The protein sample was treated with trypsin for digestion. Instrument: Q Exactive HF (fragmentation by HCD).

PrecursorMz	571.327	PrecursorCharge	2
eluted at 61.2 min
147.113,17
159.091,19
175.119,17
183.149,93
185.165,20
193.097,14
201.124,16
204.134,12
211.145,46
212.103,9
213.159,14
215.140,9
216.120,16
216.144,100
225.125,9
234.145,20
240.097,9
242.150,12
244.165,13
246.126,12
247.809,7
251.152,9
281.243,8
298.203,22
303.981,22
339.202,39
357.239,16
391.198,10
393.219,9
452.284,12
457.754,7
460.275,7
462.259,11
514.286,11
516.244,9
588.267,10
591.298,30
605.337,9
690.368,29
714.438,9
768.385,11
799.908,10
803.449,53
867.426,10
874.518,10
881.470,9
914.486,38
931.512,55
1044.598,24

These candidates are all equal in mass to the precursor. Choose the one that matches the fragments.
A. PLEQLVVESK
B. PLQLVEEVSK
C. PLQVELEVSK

B = PLQLVEEVSK. Matches (b and y ions) = 6 for A, 11 for B and 8 for C.

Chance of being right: 0.99
Matched peaks: y1 (147.11); a2 (183.15); internal LV-CO (185.17); b2 (211.15); internal LV (213.16); y2 (234.15); internal LQ (242.15); b3 (339.20); y7-H2O 2+ (393.22); b4 (452.28); y4 (462.26); y9-NH3 2+ (514.29); y5 (591.30); y6 (690.37); y7 (803.45); y8-NH3 (914.49); y8 (931.51); y9 (1044.60)